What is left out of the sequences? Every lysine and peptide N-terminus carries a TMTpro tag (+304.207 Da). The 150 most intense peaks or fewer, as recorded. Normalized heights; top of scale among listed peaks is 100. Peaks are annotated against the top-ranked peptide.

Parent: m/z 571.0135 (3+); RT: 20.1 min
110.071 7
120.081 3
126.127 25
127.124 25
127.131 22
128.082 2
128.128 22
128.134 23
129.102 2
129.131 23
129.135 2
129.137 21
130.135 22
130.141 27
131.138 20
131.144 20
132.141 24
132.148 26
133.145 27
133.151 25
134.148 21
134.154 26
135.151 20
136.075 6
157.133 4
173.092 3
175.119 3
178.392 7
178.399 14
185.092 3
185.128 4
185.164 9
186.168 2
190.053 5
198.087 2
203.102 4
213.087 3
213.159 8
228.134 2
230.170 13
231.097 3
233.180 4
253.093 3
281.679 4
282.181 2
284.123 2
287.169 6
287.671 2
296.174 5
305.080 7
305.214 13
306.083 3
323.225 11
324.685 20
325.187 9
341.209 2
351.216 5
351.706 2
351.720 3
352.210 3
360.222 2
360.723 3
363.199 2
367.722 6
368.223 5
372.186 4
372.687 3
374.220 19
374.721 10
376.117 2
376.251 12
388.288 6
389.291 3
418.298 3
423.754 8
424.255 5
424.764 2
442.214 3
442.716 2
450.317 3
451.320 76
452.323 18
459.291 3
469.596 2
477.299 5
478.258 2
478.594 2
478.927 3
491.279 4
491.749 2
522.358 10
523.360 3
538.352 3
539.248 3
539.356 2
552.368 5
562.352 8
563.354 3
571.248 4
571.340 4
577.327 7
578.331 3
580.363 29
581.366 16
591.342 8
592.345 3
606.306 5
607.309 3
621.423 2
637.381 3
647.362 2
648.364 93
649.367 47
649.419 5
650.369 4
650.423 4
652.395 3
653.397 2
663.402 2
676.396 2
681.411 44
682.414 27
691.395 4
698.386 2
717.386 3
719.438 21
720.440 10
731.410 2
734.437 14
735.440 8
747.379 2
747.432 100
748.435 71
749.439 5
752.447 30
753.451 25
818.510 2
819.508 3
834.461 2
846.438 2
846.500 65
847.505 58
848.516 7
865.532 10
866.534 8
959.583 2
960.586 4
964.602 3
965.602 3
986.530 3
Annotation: {"451.32": "y1 +K", "580.36": "y2 +E", "681.41": "y3 +T", "341.21": "y3^2+", "752.45": "y4 +A", "865.53": "y5 +I", "964.60": "y6 +V", "376.25": "b1 +A", "477.30": "b2 +T", "591.34": "b3 +N", "648.36": "b4 +G", "747.43": "b5 +V", "846.50": "b6 +V", "959.58": "b7 +I", "562.35": "y2-18", "281.68": "y2-18^2+", "663.40": "y3-18", "734.44": "y4-18", "367.72": "y4-18^2+", "459.29": "b2-18", "719.44": "a5", "818.51": "a6", "157.13": "int(IA-28)", "173.09": "int(AT)", "185.13": "int(IA)", "185.16": "int(VI-28)", "203.10": "int(TE-28)", "213.09": "int(TE-18)", "213.16": "int(VI)", "231.10": "int(TE)", "372.19": "int(TNGV)", "305.21": "tag ion", "126.13": "reporter ion", "127.12": "reporter ion", "127.13": "reporter ion", "128.13": "reporter ion", "128.13": "reporter ion", "129.13": "reporter ion", "129.14": "reporter ion", "129.14": "reporter ion", "130.14": "reporter ion", "130.14": "reporter ion", "131.14": "reporter ion", "131.14": "reporter ion", "132.14": "reporter ion", "132.15": "reporter ion", "133.15": "reporter ion", "133.15": "reporter ion", "134.15": "reporter ion", "134.15": "reporter ion", "135.15": "reporter ion", "186.17": "int(VI-28) isotope", "282.18": "y2-18^2+ isotope", "368.22": "y4-18^2+ isotope", "452.32": "y1 isotope", "563.35": "y2-18 isotope", "581.37": "y2 isotope", "592.35": "b3 isotope", "649.37": "b4 isotope", "650.37": "b4 2nd isotope", "682.41": "y3 isotope", "720.44": "a5 isotope", "735.44": "y4-18 isotope", "748.44": "b5 isotope", "749.44": "b5 2nd isotope", "753.45": "y4 isotope", "847.51": "b6 isotope", "866.53": "y5 isotope"}
Sequences that fit:
#1 ATNGVVIATEK: confident
Modifications: only the fixed ones | Calculated mass: 1710.0173 Da | Precursor mass error: +0.8 ppm | Explained intensity: 79% | From protein: Proteasome subunit alpha type-2 (PRE8, P23639) | Species: Saccharomyces cerevisiae

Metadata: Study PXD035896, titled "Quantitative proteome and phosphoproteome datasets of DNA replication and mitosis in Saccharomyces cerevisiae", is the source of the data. This sample is of Saccharomyces cerevisiae origin. The sample: strain: W303; material: cells; genotype: wild type; medium: YEPD (yeast extract, peptone, glucose); method: TMT isobaric labelling. The proteins underwent trypsin digestion. Fragmentation by HCD.